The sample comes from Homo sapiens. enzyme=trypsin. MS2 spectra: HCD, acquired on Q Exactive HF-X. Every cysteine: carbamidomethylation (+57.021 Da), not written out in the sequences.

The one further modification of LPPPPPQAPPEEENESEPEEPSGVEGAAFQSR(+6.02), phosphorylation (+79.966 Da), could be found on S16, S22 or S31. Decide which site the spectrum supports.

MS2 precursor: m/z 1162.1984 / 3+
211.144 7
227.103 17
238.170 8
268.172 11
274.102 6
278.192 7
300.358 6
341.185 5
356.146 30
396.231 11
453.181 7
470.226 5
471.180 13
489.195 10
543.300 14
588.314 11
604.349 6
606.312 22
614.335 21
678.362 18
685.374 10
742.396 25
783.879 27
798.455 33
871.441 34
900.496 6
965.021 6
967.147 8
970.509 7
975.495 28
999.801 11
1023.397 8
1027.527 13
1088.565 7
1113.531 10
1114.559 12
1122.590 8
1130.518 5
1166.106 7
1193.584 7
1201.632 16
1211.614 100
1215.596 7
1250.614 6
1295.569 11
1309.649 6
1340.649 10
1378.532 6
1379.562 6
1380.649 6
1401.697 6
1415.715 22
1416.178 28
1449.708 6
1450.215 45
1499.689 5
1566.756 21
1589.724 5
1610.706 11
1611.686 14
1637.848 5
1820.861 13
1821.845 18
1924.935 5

The location is S16: LPPPPPQAPPEEENES(+79.97)EPEEPSGVEGAAFQSR(+6.02). Fits S16, not S22: y12++ at 606.312, y15++ at 783.879 and y12 at 1211.614. Compatible with y15++ at 783.879, y8 at 871.441 and y12 at 1211.614: S16. Not compatible: S31.

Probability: 0.90
Fragment matches: 268.172 is y2, 396.231 is y3, 543.300 is y4, 614.335 is y5, 685.374 is y6, 742.396 is y7, 871.441 is y8, 970.509 is y9, 1027.527 is y10, 1114.559 is y11, 1211.614 is y12, 606.312 is y12++, 1340.649 is y13, 1566.756 is y15, 783.879 is y15++, 211.144 is b2, 798.455 is b8, 227.103 is internal PE, 341.185 is internal PSGV, 356.146 is internal PEE, 470.226 is internal PSGVE, 588.314 is internal PPPPQA